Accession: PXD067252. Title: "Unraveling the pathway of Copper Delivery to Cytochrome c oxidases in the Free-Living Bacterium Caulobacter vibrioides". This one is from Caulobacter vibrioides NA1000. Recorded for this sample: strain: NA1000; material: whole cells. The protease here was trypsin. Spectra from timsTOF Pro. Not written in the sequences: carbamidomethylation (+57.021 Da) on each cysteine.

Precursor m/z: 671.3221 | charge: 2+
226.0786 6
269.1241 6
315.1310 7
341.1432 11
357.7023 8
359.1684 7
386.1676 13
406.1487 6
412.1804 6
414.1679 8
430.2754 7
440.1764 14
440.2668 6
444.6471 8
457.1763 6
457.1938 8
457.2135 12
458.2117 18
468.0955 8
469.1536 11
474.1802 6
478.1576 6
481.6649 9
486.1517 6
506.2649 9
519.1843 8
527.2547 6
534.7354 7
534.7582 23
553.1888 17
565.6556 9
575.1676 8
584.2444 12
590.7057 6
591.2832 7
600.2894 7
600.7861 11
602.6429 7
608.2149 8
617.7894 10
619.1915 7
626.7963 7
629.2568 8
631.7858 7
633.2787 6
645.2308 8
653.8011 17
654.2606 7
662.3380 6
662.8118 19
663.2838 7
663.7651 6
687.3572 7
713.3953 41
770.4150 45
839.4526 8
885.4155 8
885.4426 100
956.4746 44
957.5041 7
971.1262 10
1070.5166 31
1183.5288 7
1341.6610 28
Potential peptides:
#1 AAENAN[Deamidated]GPADAIAR | 99%
Chemical formula: C54H88N18O22 | Monoisotopic mass: 1340.6321 Da | Precursor mass error: -1.8 ppm | Protein's organism: Caulobacter vibrioides | Neutral mass: 1340.630 Da
Fragment ions:
y9	885.4426
y8	770.4150
y10	956.4746
y7	713.3953
y11	1070.5166
precursor-NH3(2+)	662.8118
b5-NH3	440.1764
b4	386.1676
AN[Deamidated]GP internal	341.1432
b7	629.2568
y4	430.2754
y12-H2O(2+)	591.2832
y13-H2O(2+)	626.7963
AEN internal	315.1310
y12(2+)	600.2894
y11-NH3(2+)	527.2547